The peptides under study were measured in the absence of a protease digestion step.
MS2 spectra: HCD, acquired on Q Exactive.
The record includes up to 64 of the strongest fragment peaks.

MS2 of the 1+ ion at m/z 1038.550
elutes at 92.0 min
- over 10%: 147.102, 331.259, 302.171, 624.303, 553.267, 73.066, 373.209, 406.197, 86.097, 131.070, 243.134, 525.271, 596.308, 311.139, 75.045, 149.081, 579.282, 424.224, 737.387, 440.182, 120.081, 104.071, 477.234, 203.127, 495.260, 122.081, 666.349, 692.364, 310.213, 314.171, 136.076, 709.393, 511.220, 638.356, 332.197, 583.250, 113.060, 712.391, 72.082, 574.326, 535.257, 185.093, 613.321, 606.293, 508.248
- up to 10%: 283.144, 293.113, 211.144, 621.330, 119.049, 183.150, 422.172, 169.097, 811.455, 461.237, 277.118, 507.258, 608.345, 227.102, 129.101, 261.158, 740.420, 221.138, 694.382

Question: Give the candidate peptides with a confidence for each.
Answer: LEYFIAPSV
Conf.: 98%

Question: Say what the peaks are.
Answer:
302.171	y3
373.209	y4
243.134	b2
406.197	b3
553.267	b4
666.349	b5
737.387	b6
535.257	b4-H2O
525.271	a4
638.356	a5
709.393	a6
332.197	internal FIA
422.172	internal EYF-H2O
424.224	internal YFI
440.182	internal EYF
495.260	internal YFIA
72.082	imm V
86.097	imm L/I
120.081	imm F
136.076	imm Y

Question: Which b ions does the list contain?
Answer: b2, b3, b4, b5 and b6.

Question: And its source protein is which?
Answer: Protein zwilch homolog (ZWILCH, Q9H900), residues 447 to 455.

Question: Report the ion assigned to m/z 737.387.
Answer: m/z: 737.387 | Ion: b6 | Description: the first 6 residues (LEYFIA), charge 1+